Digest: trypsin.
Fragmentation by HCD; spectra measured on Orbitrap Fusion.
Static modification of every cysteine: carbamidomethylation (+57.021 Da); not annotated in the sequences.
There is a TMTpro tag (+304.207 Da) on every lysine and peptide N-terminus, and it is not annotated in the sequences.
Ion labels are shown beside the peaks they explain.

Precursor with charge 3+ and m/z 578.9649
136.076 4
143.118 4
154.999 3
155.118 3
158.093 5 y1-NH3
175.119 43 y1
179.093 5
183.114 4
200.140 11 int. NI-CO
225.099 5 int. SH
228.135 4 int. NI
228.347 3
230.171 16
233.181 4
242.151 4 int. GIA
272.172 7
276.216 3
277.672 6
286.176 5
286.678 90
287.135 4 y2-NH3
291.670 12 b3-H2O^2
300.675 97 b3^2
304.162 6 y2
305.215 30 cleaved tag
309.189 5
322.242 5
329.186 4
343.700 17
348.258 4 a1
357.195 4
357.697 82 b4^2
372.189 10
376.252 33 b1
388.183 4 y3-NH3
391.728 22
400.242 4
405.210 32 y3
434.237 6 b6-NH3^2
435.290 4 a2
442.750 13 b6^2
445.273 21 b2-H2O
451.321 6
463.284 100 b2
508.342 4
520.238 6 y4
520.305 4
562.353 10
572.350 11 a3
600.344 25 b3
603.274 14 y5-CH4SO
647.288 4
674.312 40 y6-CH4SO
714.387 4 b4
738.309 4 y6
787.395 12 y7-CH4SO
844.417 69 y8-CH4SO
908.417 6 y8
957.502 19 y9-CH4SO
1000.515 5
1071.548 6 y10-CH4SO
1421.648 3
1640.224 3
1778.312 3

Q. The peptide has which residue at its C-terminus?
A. The residue is arginine (R).

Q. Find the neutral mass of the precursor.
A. 1733.873 Da, from (m/z − 1.00728) × 3.

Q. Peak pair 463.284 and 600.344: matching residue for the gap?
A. A gap of 137.060 fits histidine (H), residue mass 137.059.

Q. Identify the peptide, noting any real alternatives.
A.
1. ASHNIGIAM(+15.99)DTER (very high)

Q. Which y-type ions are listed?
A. y1, y2, y3, y4, y6 and y8.

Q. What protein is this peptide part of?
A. Dihydrolipoamide acetyltransferase component of pyruvate dehydrogenase complex (Dbt, F7EMY8), residues 340 to 352.